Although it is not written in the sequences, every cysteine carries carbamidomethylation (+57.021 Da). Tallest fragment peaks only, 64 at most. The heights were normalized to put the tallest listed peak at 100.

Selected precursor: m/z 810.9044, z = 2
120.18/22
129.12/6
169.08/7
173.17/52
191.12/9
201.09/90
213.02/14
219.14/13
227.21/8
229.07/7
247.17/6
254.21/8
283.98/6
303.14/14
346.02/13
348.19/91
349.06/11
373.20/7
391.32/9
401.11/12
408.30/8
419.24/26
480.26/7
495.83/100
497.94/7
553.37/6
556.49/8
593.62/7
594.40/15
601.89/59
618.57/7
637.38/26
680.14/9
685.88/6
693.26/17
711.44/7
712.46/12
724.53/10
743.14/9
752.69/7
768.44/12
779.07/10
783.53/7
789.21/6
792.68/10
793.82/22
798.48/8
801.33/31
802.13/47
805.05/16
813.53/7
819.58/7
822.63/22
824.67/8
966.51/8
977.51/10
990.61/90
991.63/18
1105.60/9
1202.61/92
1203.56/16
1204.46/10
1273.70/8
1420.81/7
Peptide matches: {"TVFAPDPAEVNFASR": "very high, 99%"}
Molecular formula: C73H109N19O23; Monoisotopic mass: 1619.7944 Da; Precursor error: -0.1 ppm; Matched intensity: 68%; Neutral mass: 1619.794 Da
Assignments: F immonium (120.18), a2 (173.17), b2 (201.09), b3 (348.19), a4 (391.32), b4-H2O (401.11), b4 (419.24), y4 (480.26), y9²⁺ (495.83), y10²⁺ (553.37), y5 (594.40), y11²⁺ (601.89), y12²⁺ (637.38), y6 (693.26), precursor-H2O²⁺ (802.13), y7 (822.63), y9 (990.61), y9 isotope (991.63), y10 (1105.60), y11 (1202.61), y11 isotope (1203.56), y12 (1273.70), y13 (1420.81)

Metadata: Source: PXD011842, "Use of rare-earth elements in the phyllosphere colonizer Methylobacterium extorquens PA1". The material is from Methylorubrum extorquens PA1. The sample was digested using trypsin. The instrument was Orbitrap Fusion, and the fragmentation method was HCD. Fragment tolerance: 0.5 m/z.